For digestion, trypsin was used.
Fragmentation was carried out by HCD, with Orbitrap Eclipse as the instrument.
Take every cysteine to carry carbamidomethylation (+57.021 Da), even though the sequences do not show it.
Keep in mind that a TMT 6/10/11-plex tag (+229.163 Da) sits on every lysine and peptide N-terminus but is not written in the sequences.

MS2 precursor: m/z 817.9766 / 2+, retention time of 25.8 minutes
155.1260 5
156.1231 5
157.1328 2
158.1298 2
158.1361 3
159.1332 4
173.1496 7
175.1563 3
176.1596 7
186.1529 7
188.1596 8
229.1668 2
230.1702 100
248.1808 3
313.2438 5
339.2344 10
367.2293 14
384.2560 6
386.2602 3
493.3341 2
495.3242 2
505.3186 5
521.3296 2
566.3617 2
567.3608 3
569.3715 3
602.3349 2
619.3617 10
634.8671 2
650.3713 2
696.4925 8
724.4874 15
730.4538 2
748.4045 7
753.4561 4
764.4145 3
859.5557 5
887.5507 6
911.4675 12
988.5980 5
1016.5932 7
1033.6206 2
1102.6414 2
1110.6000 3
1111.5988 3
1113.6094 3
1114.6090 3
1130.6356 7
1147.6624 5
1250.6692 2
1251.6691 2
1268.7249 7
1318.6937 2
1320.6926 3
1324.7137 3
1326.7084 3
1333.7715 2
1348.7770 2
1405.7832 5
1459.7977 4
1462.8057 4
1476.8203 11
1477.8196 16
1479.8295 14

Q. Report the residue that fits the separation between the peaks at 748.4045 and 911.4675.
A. Peak-to-peak difference 163.0630; matches tyrosine (Y), residue mass 163.0633.

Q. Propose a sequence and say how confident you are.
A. HKYENKE 99%

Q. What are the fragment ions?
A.
505.3186  y2
619.3617  y3
748.4045  y4
911.4675  y5
1268.7249  y6
634.8671  y6++
367.2293  b1
724.4874  b2
887.5507  b3
1016.5932  b4
1130.6356  b5
602.3349  y3-NH3
1113.6094  b5-NH3
339.2344  a1
696.4925  a2
859.5557  a3
988.5980  a4
1102.6414  a5
650.3713  internal KYE
764.4145  internal KYEN
230.1702  whole tag
1114.6090  b5-NH3 M+1